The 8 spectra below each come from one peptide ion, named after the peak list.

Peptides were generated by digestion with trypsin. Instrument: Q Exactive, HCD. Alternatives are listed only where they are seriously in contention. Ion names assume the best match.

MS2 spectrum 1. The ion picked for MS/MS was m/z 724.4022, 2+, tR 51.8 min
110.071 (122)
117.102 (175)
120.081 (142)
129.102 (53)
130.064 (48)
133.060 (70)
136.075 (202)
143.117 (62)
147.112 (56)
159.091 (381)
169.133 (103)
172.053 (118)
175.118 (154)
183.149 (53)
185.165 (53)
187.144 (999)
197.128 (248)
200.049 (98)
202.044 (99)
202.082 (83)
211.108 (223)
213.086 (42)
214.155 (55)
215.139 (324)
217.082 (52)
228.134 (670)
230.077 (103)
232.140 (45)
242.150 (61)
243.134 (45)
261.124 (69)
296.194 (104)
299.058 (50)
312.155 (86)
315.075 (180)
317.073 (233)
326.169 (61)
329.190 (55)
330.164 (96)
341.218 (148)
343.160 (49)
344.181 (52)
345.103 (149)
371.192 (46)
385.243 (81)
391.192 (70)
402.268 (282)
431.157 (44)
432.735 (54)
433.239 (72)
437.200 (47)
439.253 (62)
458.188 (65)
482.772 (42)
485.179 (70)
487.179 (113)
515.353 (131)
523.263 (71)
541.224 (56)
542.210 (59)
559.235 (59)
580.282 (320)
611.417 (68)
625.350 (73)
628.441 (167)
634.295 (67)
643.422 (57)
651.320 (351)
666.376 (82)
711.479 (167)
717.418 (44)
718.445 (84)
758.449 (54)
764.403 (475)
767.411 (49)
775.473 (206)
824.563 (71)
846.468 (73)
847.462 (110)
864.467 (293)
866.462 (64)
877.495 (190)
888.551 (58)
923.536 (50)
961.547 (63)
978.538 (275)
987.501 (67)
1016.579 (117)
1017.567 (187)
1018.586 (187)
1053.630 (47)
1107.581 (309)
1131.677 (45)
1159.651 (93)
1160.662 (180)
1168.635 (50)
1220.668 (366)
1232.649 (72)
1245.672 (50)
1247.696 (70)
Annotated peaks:
Imm-F 120.081
y1 175.118
internal GGS 202.082
b2-NH3 211.108
b2 228.134
y2 232.140
internal LAG 242.150
y7 2+ 326.169
b3 341.218
internal IET 344.181
internal QIE 371.192
y9 2+ 439.253
y5 523.263
y6 580.282
y7-NH3 634.295
y7 651.320
b6-H2O 666.376
y8 764.403
y9 877.495
y10 978.538
y11 1107.581
y12 1220.668
Putative peptide: VQIETILAGGSFGR, 99%
Share of listed intensity explained: 33% | Cleavages seen: 10 of 13

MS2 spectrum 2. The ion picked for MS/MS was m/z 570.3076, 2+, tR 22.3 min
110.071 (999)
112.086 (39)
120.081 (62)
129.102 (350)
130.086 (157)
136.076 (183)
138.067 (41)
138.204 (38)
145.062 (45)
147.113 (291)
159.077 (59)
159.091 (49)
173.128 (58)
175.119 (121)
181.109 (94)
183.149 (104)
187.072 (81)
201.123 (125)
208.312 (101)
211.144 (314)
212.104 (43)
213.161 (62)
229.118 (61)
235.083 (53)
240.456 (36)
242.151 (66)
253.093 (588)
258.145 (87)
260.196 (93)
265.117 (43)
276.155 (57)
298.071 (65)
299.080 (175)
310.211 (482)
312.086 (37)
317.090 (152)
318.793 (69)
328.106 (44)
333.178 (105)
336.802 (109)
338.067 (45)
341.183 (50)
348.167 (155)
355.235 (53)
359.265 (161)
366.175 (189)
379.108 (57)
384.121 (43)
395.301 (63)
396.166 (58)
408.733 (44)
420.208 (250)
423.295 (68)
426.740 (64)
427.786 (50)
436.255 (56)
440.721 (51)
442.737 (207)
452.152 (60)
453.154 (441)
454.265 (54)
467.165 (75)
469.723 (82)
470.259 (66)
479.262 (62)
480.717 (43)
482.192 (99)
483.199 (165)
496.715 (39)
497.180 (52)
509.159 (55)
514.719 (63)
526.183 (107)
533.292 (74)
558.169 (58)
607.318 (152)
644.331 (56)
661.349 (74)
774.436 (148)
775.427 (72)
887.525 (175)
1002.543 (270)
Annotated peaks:
Imm-H 110.071
y1-H2O 129.102
y1-NH3 130.086
y1 147.113
b2-H2O 235.083
b2 253.093
y2-H2O 258.145
y2 276.155
y3 333.178
b3-H2O 348.167
internal IIQ 355.235
b3 366.175
y4 420.208
internal DIIQ 470.259
b4 479.262
y5 533.292
b5 607.318
y6-NH3 644.331
y6 661.349
y7 774.436
y8 887.525
y9 1002.543
Putative peptide: HDIIQISGEK, 99%
Share of listed intensity explained: 44% | Cleavages seen: 9 of 9

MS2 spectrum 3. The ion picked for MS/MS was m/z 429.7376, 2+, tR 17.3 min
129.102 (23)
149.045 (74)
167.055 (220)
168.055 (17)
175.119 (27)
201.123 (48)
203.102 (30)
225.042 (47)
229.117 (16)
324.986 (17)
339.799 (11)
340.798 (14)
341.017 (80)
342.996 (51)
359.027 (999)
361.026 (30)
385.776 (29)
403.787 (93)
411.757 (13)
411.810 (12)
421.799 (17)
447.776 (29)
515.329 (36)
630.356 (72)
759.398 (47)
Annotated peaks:
y1 175.119
a2 201.123
b2 229.117
y4 515.329
y5 630.356
y6 759.398
Putative peptide: VEDLQVR, 90%
Share of listed intensity explained: 12% | Cleavages seen: 4 of 6

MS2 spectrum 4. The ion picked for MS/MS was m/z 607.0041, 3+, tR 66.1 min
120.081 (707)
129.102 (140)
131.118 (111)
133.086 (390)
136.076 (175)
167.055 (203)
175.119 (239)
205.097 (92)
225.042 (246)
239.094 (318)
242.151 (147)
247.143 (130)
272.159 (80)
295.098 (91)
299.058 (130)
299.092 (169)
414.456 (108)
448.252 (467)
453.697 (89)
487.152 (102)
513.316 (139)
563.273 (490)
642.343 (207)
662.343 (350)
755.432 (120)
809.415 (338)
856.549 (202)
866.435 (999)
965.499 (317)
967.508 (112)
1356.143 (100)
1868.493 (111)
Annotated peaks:
Imm-F 120.081
y1 175.119
internal GF 205.097
b2 242.151
internal FV 247.143
internal TAV 272.159
y4 448.252
y5 563.273
b6 642.343
y6 662.343
b7 755.432
y7 809.415
y8 866.435
y9 965.499
Putative peptide: LQTAVELVVGFVDSSVR, 99%
Share of listed intensity explained: 61% | Cleavages seen: 10 of 16

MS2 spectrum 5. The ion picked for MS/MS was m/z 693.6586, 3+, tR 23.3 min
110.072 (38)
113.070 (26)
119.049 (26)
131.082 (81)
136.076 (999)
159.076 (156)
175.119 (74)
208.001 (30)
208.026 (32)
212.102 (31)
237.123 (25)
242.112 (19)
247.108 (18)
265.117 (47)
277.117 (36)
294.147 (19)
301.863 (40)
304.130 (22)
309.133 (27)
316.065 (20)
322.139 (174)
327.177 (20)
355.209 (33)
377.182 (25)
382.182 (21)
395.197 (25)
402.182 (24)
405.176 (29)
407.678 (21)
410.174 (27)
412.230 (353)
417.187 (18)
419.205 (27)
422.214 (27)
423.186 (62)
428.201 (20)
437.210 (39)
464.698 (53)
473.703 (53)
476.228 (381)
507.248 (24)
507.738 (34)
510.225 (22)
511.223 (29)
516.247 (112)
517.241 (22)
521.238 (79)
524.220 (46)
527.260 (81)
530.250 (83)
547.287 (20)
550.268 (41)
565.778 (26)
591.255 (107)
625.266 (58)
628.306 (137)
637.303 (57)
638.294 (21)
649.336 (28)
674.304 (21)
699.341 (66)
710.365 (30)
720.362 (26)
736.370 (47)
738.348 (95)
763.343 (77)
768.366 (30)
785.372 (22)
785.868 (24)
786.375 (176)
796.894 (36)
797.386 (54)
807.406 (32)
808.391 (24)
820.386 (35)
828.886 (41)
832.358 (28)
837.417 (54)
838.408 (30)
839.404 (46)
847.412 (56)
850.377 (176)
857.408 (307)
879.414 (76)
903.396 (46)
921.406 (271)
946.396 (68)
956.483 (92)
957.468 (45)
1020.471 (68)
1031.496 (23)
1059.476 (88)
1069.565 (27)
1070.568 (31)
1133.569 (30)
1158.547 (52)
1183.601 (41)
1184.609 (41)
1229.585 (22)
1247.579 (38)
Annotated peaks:
Imm-H 110.072
a2 131.082
Imm-Y 136.076
b2 159.076
y1 175.119
internal YT-CO 237.123
internal YT-H2O 247.108
internal YT 265.117
a3 294.147
b3-H2O 304.130
b3 322.139
y3-CH4SO 355.209
y3-NH3 402.182
b4-H2O 405.176
b9-H2O 2+ 407.678
y4-CH4SO 412.230
y3 419.205
internal GHNL 422.214
b4 423.186
b10-H2O 2+ 464.698
b10 2+ 473.703
y4 476.228
b5 510.225
b11-H2O 2+ 521.238
b11 2+ 530.250
y5 591.255
y6-CH4SO 628.306
y7-CH4SO 699.341
y7 763.343
y16 2+ 785.372
y16 2+ 13C 785.868
y8-CH4SO 786.375
y17-CH4SO 2+ 796.894
y17-NH3 2+ 820.386
y17 2+ 828.886
b9 832.358
y8 850.377
y9-CH4SO 857.408
b19 2+ 879.414
y9-H2O 903.396
y9 921.406
b10 946.396
y10 1020.471
b11 1059.476
y11-CH4SO 1069.565
y11-CH4SO 13C 1070.568
y11 1133.569
b12 1158.547
y12-CH4SO 1183.601
y12-CH4SO 13C 1184.609
b13 1229.585
Putative peptide: TGYTSGAGHNLVASATDGPM[+15.9949]R, 99%
Share of listed intensity explained: 73% | Cleavages seen: 15 of 20

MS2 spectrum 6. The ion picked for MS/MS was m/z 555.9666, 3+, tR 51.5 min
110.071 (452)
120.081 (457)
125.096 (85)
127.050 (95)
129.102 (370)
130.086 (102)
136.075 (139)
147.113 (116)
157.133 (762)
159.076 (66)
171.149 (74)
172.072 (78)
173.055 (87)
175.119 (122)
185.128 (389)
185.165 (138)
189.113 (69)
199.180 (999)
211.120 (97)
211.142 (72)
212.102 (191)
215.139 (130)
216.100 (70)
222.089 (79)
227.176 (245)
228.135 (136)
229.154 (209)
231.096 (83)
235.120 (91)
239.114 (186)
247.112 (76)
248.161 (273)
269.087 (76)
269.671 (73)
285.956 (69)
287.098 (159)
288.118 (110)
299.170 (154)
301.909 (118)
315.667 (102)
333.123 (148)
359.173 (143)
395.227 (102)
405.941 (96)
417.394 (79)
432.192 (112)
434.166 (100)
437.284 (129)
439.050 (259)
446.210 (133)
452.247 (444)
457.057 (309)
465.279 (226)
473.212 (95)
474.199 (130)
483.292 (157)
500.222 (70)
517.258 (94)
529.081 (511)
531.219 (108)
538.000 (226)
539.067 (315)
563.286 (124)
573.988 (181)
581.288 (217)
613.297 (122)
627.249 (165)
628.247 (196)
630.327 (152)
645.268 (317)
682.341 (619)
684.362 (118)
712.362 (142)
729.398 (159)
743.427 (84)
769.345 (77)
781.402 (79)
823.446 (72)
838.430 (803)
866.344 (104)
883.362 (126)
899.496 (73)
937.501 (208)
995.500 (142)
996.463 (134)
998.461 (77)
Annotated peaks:
Imm-F 120.081
y1-H2O 129.102
y1-NH3 130.086
y1 147.113
a2 157.133
b2 185.128
y3-H2O 2+ 189.113
y2 248.161
internal TEG 288.118
internal LNA 299.170
internal NAM[+15.9949] 333.123
y3 395.227
internal NAM[+15.9949]V 432.192
y4 452.247
b5-H2O 465.279
b5 483.292
y5-H2O 563.286
y5 581.288
b6-NH3 613.297
b6 630.327
y6 682.341
b7-NH3 712.362
b7 729.398
y7 781.402
y8 838.430
y9 937.501
Putative peptide: ALLNAM[+15.9949]VVGVTEGFTK, 99%
Share of listed intensity explained: 42% | Cleavages seen: 12 of 15

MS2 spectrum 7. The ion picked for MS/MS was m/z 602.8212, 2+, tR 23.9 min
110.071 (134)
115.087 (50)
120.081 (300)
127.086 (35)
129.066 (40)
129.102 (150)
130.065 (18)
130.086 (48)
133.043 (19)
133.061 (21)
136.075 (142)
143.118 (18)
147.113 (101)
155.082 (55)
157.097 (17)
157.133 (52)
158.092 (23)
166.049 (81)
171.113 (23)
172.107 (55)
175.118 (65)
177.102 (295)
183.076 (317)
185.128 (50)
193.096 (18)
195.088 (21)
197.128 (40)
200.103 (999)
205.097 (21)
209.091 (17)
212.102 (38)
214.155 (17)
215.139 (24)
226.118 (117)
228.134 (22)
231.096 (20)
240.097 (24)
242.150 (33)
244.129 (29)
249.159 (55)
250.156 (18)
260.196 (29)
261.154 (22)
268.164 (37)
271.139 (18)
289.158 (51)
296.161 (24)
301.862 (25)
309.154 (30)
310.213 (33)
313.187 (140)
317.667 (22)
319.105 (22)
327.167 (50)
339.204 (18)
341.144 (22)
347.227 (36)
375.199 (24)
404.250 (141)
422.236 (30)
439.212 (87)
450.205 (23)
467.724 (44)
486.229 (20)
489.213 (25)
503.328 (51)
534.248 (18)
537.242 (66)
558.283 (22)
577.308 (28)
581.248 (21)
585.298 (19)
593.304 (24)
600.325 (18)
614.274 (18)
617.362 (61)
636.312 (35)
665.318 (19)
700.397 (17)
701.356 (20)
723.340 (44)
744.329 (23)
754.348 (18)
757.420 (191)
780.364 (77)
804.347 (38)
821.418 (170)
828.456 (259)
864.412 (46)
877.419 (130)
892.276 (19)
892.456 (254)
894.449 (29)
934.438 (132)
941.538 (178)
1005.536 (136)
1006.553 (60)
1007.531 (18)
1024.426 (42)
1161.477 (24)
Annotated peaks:
y1-H2O 129.102
y1-NH3 130.086
y1 147.113
a2 172.107
b2-NH3 183.076
b2 200.103
internal VGS-H2O 226.118
internal IAG 242.150
internal VGS 244.129
y2 260.196
internal NVG 271.139
b3-NH3 296.161
b3 313.187
internal GM[+15.9949]N 319.105
y3 347.227
y4 404.250
y6 617.362
y7-CH4SO 700.397
y8-CH4SO 757.420
y8 821.418
y9-CH4SO 828.456
y9 892.456
y10-CH4SO 941.538
y10 1005.536
Putative peptide: AQIAGM[+15.9949]NVGSLK, 99%
Share of listed intensity explained: 51% | Cleavages seen: 8 of 11

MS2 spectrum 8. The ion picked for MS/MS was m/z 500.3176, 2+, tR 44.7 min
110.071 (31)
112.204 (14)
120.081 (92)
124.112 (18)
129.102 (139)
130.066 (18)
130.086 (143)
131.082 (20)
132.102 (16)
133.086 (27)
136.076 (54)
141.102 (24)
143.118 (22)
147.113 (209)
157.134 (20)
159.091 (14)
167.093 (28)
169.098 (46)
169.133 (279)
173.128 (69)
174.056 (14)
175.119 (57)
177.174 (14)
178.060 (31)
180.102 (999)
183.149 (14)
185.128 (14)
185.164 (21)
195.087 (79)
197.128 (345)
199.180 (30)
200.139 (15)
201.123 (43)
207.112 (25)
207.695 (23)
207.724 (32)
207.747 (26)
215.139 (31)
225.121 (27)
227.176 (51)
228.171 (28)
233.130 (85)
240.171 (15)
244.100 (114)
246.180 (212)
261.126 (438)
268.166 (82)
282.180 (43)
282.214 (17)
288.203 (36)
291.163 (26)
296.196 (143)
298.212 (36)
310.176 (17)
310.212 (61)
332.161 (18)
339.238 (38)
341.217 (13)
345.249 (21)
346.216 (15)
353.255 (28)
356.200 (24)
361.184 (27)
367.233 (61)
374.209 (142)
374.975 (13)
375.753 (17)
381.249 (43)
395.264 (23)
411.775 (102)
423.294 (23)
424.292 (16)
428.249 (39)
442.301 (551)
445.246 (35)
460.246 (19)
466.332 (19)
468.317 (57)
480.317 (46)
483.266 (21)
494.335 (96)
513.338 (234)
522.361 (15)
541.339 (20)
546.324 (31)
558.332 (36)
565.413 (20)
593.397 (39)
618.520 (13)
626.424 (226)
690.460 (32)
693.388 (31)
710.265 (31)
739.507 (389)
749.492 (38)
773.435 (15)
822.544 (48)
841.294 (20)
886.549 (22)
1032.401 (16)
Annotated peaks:
y1-H2O 129.102
y1-NH3 130.086
y1 147.113
b2-CH4SO 197.128
y2-H2O 228.171
a2 233.130
y2 246.180
b2 261.126
internal APV 268.166
internal LAP 282.180
internal PVV 296.196
internal LLA 298.212
b3-CH4SO 310.212
y3 345.249
a3 346.216
b3-H2O 356.200
internal APVV 367.233
b3 374.209
internal LAPV 381.249
internal LLAP 395.264
b4-CH4SO 423.294
y4-H2O 424.292
y4 442.301
internal M[+15.9949]LLA 445.246
precursor-CH4SO 2+ 468.317
b5-CH4SO 494.335
y5 513.338
b5 558.332
y6 626.424
y7 739.507
y8-CH4SO 822.544
y8 886.549
Putative peptide: LM[+15.9949]LLAPVVK, 99%
Share of listed intensity explained: 55% | Cleavages seen: 8 of 8